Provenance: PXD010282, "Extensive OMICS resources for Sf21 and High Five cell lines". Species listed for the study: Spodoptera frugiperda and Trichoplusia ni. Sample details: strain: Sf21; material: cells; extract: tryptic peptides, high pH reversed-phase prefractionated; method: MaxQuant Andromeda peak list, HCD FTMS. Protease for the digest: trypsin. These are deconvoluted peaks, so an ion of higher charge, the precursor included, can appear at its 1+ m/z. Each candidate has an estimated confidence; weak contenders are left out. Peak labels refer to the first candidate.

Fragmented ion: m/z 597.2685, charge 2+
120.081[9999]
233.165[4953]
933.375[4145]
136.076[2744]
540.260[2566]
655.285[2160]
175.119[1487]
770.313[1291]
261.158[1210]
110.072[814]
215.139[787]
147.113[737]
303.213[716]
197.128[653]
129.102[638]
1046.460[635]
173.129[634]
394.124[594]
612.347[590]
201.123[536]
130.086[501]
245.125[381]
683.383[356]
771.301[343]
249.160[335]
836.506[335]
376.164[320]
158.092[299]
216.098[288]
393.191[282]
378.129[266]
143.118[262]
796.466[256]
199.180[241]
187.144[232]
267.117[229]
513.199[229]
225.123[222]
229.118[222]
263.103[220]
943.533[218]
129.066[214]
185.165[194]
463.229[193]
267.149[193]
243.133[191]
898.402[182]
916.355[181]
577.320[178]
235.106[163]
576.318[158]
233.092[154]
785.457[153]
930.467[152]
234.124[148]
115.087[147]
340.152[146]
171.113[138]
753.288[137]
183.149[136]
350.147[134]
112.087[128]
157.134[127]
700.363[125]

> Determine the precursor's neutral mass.
A neutral mass of 1192.522 Da follows from (m/z − 1.00728) × 2.

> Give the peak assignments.
112.087 [R-NH3 immonium] | 120.081 [F immonium] | 136.076 [Y immonium] | 158.092 [y(1)-NH3+] | 175.119 [y(1)+] | 233.165 [a(2)+] | 235.106 [internal DF-CO] | 245.125 [y(2)-NH3+] | 261.158 [b(2)+] | 263.103 [internal DF] | 376.164 [y(3)-NH3+] | 378.129 [internal DDF] | 393.191 [y(3)+] | 394.124 [internal YDD] | 540.260 [y(4)+] | 655.285 [y(5)+] | 753.288 [y(6)-NH3+] | 770.313 [y(6)+] | 916.355 [y(7)-NH3+] | 933.375 [y(7)+] | 1046.460 [y(8)+]

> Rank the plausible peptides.
FLYDDFMSR
Confidence: high, 99%

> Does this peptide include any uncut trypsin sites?
There are none.

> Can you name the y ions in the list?
y1, y3, y4, y5, y6, y7 and y8.